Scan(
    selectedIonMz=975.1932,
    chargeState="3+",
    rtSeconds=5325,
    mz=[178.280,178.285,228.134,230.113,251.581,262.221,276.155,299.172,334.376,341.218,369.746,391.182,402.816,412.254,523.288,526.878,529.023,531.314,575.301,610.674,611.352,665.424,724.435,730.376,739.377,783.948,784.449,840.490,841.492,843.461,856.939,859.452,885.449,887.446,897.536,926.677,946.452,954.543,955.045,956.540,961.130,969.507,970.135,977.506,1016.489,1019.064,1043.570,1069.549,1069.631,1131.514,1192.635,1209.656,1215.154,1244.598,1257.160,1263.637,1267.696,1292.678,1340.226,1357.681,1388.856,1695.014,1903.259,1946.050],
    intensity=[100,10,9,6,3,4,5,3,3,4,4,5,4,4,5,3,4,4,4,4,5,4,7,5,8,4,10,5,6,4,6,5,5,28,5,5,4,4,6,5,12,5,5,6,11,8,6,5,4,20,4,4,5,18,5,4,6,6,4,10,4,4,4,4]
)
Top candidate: LNIAQAIFEKPDILLLDEPTNAIDEK
Confidence: very high, 99%
Formula: C132H215N31O43; Calculated monoisotopic mass: 2922.5590 Da; Mass error: -0.4 ppm; Explained intensity: 36%; Backbone bonds with an ion: 14 of 25; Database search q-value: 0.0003
What each peak is: b2+ 228.13, y2+ 276.16, int. NIA 299.17, b3+ 341.22, y3+ 391.18, b4+ 412.25, b5-NH3+ 523.29, y5+ 575.30, b6+ 611.35, int. PDILLL 665.42, b7+ 724.44, b14++ 783.95, b15++ 840.49, y8+ 887.45, b17++ 954.54, b17++ iso1 955.05, y9+ 1016.49, b18++ 1019.06, y10+ 1131.51, y21++ 1192.64, y11+ 1244.60, y12+ 1357.68

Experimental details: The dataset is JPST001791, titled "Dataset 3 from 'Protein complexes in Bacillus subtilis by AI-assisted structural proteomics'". Material from Bacillus subtilis subsp. subtilis str. 168 was analysed. The sample: strain: 168; material: cells, soluble proteome; treatment: in-cell crosslinking with DSSO; extract: crosslinked peptides enriched by cation exchange and size exclusion chromatography. The proteins underwent trypsin digestion. Recorded on Orbitrap Fusion Lumos.